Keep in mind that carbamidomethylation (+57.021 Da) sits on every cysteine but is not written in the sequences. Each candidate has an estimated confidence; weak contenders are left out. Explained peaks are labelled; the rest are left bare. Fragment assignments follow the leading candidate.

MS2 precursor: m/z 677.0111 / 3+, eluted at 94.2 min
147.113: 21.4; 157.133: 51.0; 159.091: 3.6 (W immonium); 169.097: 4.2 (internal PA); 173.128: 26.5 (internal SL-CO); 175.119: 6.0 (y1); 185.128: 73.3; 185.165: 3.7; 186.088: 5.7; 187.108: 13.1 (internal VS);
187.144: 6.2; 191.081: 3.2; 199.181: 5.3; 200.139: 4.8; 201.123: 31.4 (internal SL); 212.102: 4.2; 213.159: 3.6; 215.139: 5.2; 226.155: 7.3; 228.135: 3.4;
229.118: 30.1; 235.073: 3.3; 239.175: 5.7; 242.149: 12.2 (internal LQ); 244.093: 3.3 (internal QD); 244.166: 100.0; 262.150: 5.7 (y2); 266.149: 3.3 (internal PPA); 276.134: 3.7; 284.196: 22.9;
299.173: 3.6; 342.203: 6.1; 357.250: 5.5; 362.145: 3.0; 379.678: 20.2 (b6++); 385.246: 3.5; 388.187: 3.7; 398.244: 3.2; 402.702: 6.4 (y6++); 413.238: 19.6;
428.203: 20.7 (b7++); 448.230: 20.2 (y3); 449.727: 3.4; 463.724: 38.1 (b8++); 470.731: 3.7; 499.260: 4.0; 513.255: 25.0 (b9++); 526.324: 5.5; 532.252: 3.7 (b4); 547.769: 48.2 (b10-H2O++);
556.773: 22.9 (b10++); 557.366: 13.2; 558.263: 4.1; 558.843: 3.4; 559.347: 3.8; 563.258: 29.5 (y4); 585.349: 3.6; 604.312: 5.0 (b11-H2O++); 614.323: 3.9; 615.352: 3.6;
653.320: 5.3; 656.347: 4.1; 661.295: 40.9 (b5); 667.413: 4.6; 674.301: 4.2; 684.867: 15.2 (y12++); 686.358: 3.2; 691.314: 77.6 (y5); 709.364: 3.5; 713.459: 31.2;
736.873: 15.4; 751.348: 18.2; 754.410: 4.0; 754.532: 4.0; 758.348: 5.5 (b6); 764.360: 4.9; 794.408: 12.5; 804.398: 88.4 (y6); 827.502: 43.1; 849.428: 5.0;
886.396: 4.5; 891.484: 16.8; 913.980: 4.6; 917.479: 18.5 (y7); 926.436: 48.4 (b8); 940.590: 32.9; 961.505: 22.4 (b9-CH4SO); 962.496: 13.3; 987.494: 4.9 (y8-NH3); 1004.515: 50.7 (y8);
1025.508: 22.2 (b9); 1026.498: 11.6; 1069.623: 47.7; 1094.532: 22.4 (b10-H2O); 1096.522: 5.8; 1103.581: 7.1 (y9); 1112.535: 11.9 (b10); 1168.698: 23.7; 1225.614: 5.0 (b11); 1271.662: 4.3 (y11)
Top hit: VRM[+15.9949]EEPPAVSLLQDWSR (secure, 99%)
Molecular formula: C88H141N25O28S; Monoisotopic mass: 2028.0099 Da; Precursor mass error: +0.8 ppm; Share of listed intensity explained: 50%; From protein: Spindlin interactor and repressor of chromatin-binding protein (SPINDOC, Q9BUA3); Position in protein: 328-344; Organism: Homo sapiens; Order not shown by the fragments: V1-E4

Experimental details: Origin (species): Homo sapiens. Sample conditions: strain: U2OS; treatment: untreated; time: 0 h; extract: His10-SUMO-2 conjugate purification (denaturing). Proteolysis was carried out with trypsin. The fragments were produced by HCD.